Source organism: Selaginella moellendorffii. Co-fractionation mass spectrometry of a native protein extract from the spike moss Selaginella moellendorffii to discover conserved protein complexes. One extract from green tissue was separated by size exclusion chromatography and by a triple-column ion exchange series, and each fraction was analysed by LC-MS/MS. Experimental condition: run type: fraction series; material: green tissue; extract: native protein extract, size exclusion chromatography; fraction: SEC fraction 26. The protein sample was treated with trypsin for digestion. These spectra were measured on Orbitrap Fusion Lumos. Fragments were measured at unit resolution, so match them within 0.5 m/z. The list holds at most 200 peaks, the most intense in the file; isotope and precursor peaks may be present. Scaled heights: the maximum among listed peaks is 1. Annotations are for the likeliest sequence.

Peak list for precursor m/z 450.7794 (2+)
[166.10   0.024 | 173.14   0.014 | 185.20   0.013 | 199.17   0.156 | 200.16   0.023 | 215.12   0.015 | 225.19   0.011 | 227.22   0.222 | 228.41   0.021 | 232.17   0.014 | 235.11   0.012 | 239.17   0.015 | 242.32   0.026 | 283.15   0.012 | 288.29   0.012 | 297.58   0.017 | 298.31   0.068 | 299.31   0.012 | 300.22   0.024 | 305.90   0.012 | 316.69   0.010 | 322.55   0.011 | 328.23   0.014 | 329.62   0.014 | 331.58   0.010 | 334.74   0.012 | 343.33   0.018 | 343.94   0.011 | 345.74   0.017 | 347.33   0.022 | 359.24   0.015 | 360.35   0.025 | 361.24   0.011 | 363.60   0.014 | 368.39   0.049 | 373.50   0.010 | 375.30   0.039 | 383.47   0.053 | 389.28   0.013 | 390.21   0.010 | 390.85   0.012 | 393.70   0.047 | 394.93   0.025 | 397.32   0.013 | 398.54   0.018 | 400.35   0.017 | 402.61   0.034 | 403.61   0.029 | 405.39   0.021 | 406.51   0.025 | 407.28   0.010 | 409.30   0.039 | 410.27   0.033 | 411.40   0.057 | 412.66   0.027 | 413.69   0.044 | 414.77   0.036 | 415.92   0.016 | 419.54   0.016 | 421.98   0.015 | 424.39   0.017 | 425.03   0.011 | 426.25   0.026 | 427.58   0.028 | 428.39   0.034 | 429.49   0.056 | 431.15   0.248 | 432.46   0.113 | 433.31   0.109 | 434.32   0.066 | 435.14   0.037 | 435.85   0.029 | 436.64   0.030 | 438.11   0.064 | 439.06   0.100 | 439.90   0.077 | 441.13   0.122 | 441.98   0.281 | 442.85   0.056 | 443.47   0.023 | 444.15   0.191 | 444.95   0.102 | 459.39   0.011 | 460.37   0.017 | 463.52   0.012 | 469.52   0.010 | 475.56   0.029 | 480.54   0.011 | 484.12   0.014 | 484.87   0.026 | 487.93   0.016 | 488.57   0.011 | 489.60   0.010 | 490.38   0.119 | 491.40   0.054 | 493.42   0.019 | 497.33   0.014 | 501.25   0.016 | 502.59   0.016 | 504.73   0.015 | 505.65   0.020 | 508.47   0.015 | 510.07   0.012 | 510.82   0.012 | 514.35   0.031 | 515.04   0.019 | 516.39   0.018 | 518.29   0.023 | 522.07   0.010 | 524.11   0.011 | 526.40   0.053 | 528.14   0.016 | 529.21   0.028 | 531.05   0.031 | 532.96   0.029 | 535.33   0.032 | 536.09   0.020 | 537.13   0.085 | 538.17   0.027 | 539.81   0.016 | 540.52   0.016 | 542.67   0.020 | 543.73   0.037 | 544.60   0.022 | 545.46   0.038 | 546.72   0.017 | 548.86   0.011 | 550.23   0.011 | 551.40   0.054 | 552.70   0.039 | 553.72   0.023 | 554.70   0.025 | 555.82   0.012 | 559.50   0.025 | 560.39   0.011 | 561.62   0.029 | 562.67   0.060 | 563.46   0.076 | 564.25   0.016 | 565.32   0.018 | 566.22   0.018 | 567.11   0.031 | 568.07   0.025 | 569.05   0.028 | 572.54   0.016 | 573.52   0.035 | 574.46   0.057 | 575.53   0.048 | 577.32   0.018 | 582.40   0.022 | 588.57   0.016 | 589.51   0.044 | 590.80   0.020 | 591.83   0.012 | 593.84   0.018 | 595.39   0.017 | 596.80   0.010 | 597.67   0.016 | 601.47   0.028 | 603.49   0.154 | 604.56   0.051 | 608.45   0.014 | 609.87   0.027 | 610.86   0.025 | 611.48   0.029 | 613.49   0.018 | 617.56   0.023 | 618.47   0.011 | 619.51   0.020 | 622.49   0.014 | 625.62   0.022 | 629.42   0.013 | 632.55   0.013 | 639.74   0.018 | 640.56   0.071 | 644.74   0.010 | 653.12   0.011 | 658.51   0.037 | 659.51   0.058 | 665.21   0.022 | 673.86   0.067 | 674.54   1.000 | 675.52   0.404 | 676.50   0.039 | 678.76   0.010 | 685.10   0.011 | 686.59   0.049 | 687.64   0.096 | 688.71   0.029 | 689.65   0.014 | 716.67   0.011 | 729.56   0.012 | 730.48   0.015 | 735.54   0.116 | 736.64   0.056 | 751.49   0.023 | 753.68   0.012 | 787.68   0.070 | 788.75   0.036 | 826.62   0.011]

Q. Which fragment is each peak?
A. 199.17 is a2+ | 227.22 is b2+ | 298.31 is b3+ | 375.30 is y3+ | 411.40 is b4+ | 441.98 is precursor-H2O++ | 490.38 is y4+ | 526.40 is b5+ | 603.49 is y5+ | 604.56 is y5+ isotope | 674.54 is y6+ | 675.52 is y6+ isotope

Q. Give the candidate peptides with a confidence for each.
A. ILAIDSIR
Match confidence: 0.90

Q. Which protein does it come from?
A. Oxidoreductase 2-oxoglutarate-Iron(II)-dependent oxygenase (SELMODRAFT_451639, D8QXA4), residues 79 to 86 (other genes whose proteins hold it: 1).